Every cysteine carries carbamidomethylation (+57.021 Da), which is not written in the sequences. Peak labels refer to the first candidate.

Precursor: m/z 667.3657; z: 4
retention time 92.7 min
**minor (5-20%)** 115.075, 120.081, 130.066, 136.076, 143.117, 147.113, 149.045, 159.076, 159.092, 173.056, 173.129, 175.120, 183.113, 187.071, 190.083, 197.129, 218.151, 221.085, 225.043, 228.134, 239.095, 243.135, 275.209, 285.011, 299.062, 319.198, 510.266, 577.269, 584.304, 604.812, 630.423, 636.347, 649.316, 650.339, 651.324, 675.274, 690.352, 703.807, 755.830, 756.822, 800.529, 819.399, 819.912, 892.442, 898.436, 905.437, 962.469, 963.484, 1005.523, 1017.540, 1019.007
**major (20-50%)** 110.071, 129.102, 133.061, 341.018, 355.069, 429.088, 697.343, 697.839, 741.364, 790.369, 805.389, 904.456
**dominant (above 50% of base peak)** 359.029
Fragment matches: 129.102 = y1-H2O, 147.113 = y1, 275.209 = y2, 630.423 = y5, 741.364 = b12++, 800.529 = y7, 819.399 = b14++, 898.436 = b16++, 962.469 = b18++, 1019.007 = b19++
Interpretation: [Acetyl]-IVSRPEELREDDVGTGAGLLEIKK
Estimated confidence: unlikely
Runners-up: nothing close
Observed mass: 2665.434 Da

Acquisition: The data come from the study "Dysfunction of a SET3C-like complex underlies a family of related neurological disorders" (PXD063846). Organism(s): Mus musculus. Sample conditions: strain: Flp-In T-REx 293; material: cells; genotype: TBLR1 knockout; treatment: bait: wild-type TBLR1-mCherry. For digestion, trypsin was used. Which fragmentation method? HCD.